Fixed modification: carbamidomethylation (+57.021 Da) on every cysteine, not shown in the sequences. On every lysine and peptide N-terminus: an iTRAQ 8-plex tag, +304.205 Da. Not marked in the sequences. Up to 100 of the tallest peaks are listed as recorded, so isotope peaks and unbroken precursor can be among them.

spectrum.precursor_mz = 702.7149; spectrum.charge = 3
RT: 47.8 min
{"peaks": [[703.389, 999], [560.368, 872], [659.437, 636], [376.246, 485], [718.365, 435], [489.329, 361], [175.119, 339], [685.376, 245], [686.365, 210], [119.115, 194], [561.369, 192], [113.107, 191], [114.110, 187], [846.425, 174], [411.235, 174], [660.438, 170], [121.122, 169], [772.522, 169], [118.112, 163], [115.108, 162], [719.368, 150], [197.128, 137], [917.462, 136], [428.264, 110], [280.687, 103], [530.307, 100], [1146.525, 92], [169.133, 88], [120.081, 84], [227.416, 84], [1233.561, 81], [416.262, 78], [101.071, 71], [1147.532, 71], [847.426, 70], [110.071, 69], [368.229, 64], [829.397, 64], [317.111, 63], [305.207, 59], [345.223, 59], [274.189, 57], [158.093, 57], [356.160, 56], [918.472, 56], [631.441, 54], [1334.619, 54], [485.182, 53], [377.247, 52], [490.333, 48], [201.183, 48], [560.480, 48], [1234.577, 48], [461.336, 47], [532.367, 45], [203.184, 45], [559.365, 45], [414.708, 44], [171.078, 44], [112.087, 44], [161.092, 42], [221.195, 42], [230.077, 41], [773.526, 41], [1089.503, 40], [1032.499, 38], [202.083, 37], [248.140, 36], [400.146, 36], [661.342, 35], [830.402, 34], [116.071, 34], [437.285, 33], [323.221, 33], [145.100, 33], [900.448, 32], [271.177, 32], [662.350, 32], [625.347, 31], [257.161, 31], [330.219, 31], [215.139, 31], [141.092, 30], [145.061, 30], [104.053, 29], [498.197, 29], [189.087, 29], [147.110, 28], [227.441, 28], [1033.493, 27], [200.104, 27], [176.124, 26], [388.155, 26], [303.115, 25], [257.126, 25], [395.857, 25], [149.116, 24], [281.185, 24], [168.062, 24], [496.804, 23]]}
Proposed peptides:
1. AIAVLTSGGDAQGMNAAVR [99%]
PTMs: only the fixed ones; Formula: C81[13C]7H152N27[15N]O29S; Share of listed intensity explained: 68%; Bonds covered: 18 of 18; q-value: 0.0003; Stretches of unproven order: none
Annotated peaks:
101.071  imm Q
104.053  imm M
112.087  imm R-17
113.107  reporter
114.110  reporter
115.108  reporter
118.112  reporter
119.115  reporter
121.122  reporter
145.061  internal SG
158.093  y1-17
161.092  internal TS-28
171.078  internal TS-18
175.119  y1
176.124  y1 13C
189.087  internal TS
197.128  internal LT-18
200.104  internal AQ
202.083  internal SGG
215.139  internal LT
230.077  internal GGD
257.161  y2-17
274.189  y2
317.111  internal SGGD
345.223  y3
376.246  b1
377.247  b1 13C
416.262  y4
461.336  a2
489.329  b2
490.333  b2 13C
530.307  y5
532.367  a3
560.368  b3
561.369  b3 13C
631.441  a4
659.437  b4
660.438  b4 13C
661.342  y6
718.365  y7
719.368  y7 13C
772.522  b5
773.526  b5 13C
829.397  y8-17
830.402  y8-17 13C
846.425  y8
847.426  y8 13C
900.448  y9-17
917.462  y9
918.472  y9 13C
1032.499  y10
1089.503  y11
1146.525  y12
1147.532  y12 13C
1233.561  y13
1334.619  y14

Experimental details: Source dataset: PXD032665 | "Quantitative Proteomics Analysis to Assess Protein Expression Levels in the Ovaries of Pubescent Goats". The sample under study is from Capra hircus. Proteins were proteolysed with trypsin. Data were collected on Q Exactive HF.